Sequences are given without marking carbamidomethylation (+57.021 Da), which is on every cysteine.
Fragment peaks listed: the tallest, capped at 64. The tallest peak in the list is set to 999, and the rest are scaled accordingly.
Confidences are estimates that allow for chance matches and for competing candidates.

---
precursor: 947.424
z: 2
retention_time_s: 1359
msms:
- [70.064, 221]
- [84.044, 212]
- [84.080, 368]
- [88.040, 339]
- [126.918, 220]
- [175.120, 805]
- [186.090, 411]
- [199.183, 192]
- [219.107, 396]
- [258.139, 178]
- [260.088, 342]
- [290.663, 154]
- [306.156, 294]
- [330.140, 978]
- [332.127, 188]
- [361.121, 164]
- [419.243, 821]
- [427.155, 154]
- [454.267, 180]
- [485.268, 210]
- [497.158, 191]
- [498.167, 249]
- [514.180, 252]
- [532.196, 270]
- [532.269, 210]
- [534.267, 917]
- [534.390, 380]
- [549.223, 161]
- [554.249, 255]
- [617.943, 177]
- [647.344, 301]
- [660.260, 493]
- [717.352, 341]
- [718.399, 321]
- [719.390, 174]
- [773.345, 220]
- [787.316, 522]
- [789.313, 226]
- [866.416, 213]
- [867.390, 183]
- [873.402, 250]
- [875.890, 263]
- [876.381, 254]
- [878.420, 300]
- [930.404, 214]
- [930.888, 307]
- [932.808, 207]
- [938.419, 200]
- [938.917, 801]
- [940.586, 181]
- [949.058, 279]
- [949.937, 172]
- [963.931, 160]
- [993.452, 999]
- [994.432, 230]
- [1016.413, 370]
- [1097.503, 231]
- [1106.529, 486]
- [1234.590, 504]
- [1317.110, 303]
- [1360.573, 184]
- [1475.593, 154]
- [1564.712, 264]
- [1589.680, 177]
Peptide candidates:
1. GSGQSDQQLDCALDLMR, confident, 99%
Monoisotopic mass: 1892.8357 Da
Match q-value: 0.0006
Stretches of unproven order: G1-Q4, S5-D6
Annotation:
y8+	993.45
b4+	330.14
y4+	534.27
y3+	419.24
y1+	175.12
precursor-NH3++	938.92
y10+	1234.59
b7+	660.26
y9+	1106.53
b10+	1016.41
imm D	88.04
y6+	718.40
y5+	647.34
y7+	878.42
y2+	306.16
b6+	532.20
y13+	1564.71
b6-H2O+	514.18
imm Q-NH3	84.04
precursor-H2O++	938.42
b13+	1360.57
b14+	1475.59

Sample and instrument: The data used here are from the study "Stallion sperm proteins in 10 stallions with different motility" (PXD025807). The sample was obtained from Equus caballus. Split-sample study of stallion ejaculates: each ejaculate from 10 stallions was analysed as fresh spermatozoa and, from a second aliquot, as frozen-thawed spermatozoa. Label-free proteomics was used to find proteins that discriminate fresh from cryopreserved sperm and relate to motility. Recorded for this sample: material: spermatozoa; method: reversed-phase UHPLC, positive ESI, Q-TOF, auto MS/MS, label-free. The proteins were cleaved with trypsin. The method of fragmentation was CID.